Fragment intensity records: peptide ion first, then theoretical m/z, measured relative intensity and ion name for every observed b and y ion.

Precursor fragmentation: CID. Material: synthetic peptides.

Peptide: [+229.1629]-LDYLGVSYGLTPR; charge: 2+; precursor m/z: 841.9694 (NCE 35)
272.172	6	y2
343.254	16	b1
373.219	3	y3
458.281	100	b2
486.303	2	y4
543.325	7	y5
621.345	34	b3
706.388	22	y6
734.429	33	b4
791.450	26	b5
793.420	29	y7
890.518	31	b6
892.489	9	y8
949.510	54	y9
977.551	14	b7
1062.594	28	y10
1140.614	5	b8
1197.635	14	b9
1225.658	95	y11
1310.719	14	b10
1340.684	35	y12
1411.767	13	b11
1508.820	5	b12

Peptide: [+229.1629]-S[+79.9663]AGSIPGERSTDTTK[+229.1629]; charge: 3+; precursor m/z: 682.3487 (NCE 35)
376.276	12	y1
397.169	12	b1
468.206	2	b2
477.323	9	y2
519.293	31	y7^2+
525.227	9	b3
578.371	100	y3
582.784	6	b9^2+
583.814	7	y8^2+
612.259	9	b4
626.300	11	b10^2+
660.852	77	y10^2+
693.398	9	y4
717.393	25	y11^2+
725.343	29	b5
734.338	65	b12^2+
760.910	12	y12^2+
784.861	1	b13^2+
789.420	16	y13^2+
794.446	17	y5
822.396	2	b6
824.939	58	y14^2+
835.385	7	b14^2+
879.417	4	b7
881.478	14	y6
1008.460	4	b8
1164.561	2	b9

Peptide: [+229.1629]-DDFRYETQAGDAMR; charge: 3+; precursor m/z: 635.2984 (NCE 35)
345.197	4	b1
377.197	16	y3
382.200	2	b4^2+
460.224	42	b2
528.253	3	b6^2+
549.245	2	y5
578.777	1	b7^2+
607.292	2	b3
620.282	4	y6
642.807	1	b8^2+
678.325	2	b9^2+
706.836	1	b10^2+
722.836	100	y12^2+
748.341	2	y7
763.394	1	b4
764.349	52	b11^2+
780.349	6	y13^2+
799.868	12	b12^2+
849.388	5	y8
865.388	4	b13^2+
1141.494	2	y10

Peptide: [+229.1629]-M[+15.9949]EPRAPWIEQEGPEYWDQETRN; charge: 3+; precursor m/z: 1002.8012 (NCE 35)
390.210	7	y3
506.248	21	b2
647.311	50	y5
678.353	21	b9^2+
742.382	7	b10^2+
762.338	7	y6
806.903	36	b11^2+
835.414	14	b12^2+
948.417	36	y7
1029.993	7	b15^2+
1111.480	14	y8
1180.546	79	b17^2+
1251.078	100	y20^2+
1309.097	21	b19^2+
1337.576	14	y10
1394.597	36	y11

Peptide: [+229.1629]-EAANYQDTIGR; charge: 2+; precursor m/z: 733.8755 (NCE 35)
232.140	2	y2
345.224	4	y3
359.213	22	b1
430.250	16	b2
446.272	86	y4
501.287	15	b3
561.299	12	y5
615.330	27	b4
689.358	5	y6
778.393	18	b5
852.421	9	y7
906.452	14	b6
966.464	13	y8
1021.479	100	b7
1037.501	18	y9
1108.538	30	y10
1122.526	11	b8
1235.611	6	b9
1292.632	8	b10

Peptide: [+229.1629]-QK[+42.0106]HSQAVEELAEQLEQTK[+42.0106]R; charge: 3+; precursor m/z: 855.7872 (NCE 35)
345.224	3	y2
358.229	1	b1
376.716	19	b4^2+
440.746	1	b5^2+
446.272	5	y3
476.264	3	b6^2+
525.798	4	b7^2+
528.334	2	b2
572.801	10	y9^2+
574.331	8	y4
590.320	4	b8^2+
629.344	3	y10^2+
654.841	18	b9^2+
665.393	3	b3
693.865	2	y11^2+
703.373	14	y5
711.383	14	b10^2+
746.901	15	b11^2+
752.425	2	b4
758.386	3	y12^2+
807.920	3	y13^2+
811.423	100	b12^2+
816.457	8	y6
843.439	4	y14^2+
875.452	18	b13^2+
880.484	3	b5
907.468	3	y15^2+
931.994	25	b14^2+
944.516	20	y7
950.984	2	y16^2+
951.521	3	b6
996.515	27	b15^2+
1019.514	2	y17^2+
1050.589	3	b7
1060.545	13	b16^2+
1073.559	8	y8
1104.566	2	y18^2+
1111.068	8	b17^2+
1144.596	6	y9
1179.632	1	b8
1196.121	15	b18^2+
1257.680	2	y10
1308.675	1	b9
1492.796	1	b11
1515.765	1	y12
1621.838	1	b12

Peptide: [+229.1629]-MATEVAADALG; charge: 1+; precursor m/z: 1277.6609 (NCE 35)
361.211	1	b1
432.248	4	b2
533.295	5	b3
662.338	29	b4
761.406	37	b5
832.444	35	b6
903.481	29	b7
917.457	1	y10
1018.508	100	b8
1089.545	85	b9
1202.629	79	b10

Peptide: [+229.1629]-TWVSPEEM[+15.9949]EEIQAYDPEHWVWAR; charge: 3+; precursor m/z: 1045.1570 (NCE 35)
331.218	5	b1
359.195	5	y5^2+
427.725	12	y6^2+
432.235	12	y3
492.246	2	y7^2+
517.297	10	b2
531.304	22	y4
540.772	41	y8^2+
598.286	7	y9^2+
616.366	37	b3
679.817	7	y10^2+
703.398	66	b4
715.336	15	y11^2+
717.383	37	y5
779.365	10	y12^2+
800.450	10	b5
835.907	15	y13^2+
854.442	34	y6
900.429	12	y14^2+
929.493	27	b6
964.950	12	y15^2+
983.485	17	y7
1058.536	29	b7
1080.537	100	y8
1102.989	7	y17^2+
1167.510	7	y18^2+
1195.564	39	y9
1205.571	27	b8
1209.044	12	b18^2+
1216.037	7	y19^2+
1259.553	10	y20^2+
1302.083	10	b19^2+
1309.087	7	y21^2+
1334.614	12	b9
1351.618	22	b20^2+
1358.628	39	y10
1402.126	7	y22^2+
1429.665	27	y11
1444.657	12	b21^2+
1463.656	17	b10
1480.176	7	b22^2+
1557.723	17	y12
1576.740	17	b11
1670.807	7	y13
1704.799	5	b12
1775.836	2	b13
1938.899	2	b14

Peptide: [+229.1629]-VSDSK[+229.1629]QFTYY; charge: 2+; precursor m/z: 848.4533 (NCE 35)
329.239	11	b1
345.145	1	y2
416.271	6	b2
488.297	10	b5^2+
531.298	90	b3
552.327	35	b6^2+
618.330	4	b4
625.861	55	b7^2+
676.385	100	b8^2+
721.319	1	y5
757.916	68	b9^2+
975.588	6	b5
1078.577	5	y6
1103.646	6	b6
1165.609	87	y7
1250.714	3	b7
1280.636	6	y8
1351.762	2	b8
1367.668	27	y9